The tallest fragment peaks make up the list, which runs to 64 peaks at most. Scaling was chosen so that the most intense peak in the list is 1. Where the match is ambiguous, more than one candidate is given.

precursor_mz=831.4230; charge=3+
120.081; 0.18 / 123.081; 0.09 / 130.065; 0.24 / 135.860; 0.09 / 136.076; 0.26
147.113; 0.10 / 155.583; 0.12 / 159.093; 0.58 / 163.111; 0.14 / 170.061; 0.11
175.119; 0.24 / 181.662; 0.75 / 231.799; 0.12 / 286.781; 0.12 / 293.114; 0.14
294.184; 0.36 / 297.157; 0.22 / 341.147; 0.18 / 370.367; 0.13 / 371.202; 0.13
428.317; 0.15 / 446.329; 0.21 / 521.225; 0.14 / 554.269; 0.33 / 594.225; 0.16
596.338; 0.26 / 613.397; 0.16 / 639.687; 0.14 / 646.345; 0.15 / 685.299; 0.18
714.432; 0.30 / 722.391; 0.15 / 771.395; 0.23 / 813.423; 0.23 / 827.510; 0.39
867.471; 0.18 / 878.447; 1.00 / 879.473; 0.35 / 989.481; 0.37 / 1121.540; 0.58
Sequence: LAWPAQTVVYEIDQPQVMEFK (prob. 90%)
Elemental formula: C116H174N26O33S
Monoisotopic mass: 2491.2457 Da
Backbone bonds with an ion: 7 of 20
Taxon: Mycobacterium tuberculosis
Precursor neutral mass: 2491.247 Da
Peak annotations: 120.08 = imm F; 136.08 = imm Y; 147.11 = y1; 159.09 = imm W; 293.11 = int(YE); 294.18 = y2; 297.16 = int(PAQ); 341.15 = int(DQP); 371.20 = b3; 521.23 = int(YEID); 554.27 = y4; 596.34 = int(PAQTVV); 867.47 = b8; 878.45 = y7; 989.48 = y8-NH3; 1121.54 = y9

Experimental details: Sample: Mycobacterium tuberculosis H37Rv. The peptides come from proteins digested with trypsin. Spectra were acquired on Orbitrap Eclipse.